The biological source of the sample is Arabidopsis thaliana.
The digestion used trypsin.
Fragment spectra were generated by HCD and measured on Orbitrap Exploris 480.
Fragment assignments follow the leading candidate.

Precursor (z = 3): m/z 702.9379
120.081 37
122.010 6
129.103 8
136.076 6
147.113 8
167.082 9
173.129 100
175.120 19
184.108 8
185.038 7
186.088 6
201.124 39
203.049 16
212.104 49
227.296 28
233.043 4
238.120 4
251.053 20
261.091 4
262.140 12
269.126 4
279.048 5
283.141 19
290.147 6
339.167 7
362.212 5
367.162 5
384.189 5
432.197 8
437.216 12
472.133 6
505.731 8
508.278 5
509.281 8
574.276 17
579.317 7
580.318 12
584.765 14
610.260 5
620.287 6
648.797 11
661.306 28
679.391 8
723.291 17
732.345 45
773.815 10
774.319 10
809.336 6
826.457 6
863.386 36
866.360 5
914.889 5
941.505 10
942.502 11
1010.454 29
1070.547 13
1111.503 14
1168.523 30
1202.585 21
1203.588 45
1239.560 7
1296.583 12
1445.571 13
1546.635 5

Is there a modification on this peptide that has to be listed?
Yes. Reportable: methylthio (MMTS) blocking on C2 and methylthio (MMTS) blocking on C7.

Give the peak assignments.
y1 = 175.120, y2 = 290.147, y3 = 437.216, y4 = 574.276, y5 = 661.306, y6 = 732.345, y7 = 863.386, y7++ = 432.197, y8 = 1010.454, y8++ = 505.731, y9 = 1111.503, y10 = 1168.523, y10++ = 584.765, y11 = 1239.560, y11++ = 620.287, y12 = 1296.583, y12++ = 648.797, y13 = 1445.571, y13++ = 723.291, y14 = 1546.635, y14++ = 773.815, y15++ = 809.336, y16++ = 866.360, y17++ = 914.889, y17+++ = 610.260, b2 = 279.048, b4-H2O = 472.133, a2 = 251.053, internal PN-CO = 184.108, internal NA = 186.088, internal PN = 212.104, internal PNA = 283.141, internal PNAT = 384.189, imm F = 120.081, y14++ M+1 = 774.319

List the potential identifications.
EC(mmts)PNATC(mmts)GAGTFMASHFDR - 0.99